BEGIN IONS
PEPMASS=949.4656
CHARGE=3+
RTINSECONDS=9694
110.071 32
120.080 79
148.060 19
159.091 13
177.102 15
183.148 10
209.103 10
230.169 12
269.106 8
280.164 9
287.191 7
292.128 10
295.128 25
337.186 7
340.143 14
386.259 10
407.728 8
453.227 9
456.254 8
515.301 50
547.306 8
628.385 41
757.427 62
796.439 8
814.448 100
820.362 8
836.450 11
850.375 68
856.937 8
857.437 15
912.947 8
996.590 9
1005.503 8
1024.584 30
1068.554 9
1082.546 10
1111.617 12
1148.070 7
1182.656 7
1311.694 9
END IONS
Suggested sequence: (tmt)-GVEIEGPLSAETN(deam)WEIAHMISGFE
Estimated probability: 0.75
Close rivals: (tmt)-GVEIEGPLSAETNWEIAHMISGFE via the M+1 peak - 0.10
Either deamidation, or the instrument picked a heavier isotope.
From protein: Proteasome subunit beta (PSMB4, A0ABI7Z798) | Protein's organism: Felis catus | Precursor neutral mass: 2845.375 Da
Assigned peaks (best match): 148.060: y1; 295.128: y2; 820.362: y7; 287.191: b1; 386.259: b2; 515.301: b3; 628.385: b4; 757.427: b5; 814.448: b6; 1024.584: b8; 1111.617: b9; 1182.656: b10; 1311.694: b11; 1082.546: b18++; 796.439: b6-H2O; 996.590: a8; 209.103: AH internal; 269.106: HM internal; 292.128: SGF internal; 340.143: AHM internal; 453.227: IAHM internal; 110.071: imm. H; 120.080: imm. F; 159.091: imm. W; 230.169: cleaved tag

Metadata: The sample was sourced from Felis catus. Sample details: material: kidney cortex. Proteolysis was carried out with trypsin. Measurements were performed with Orbitrap Fusion Lumos as the instrument.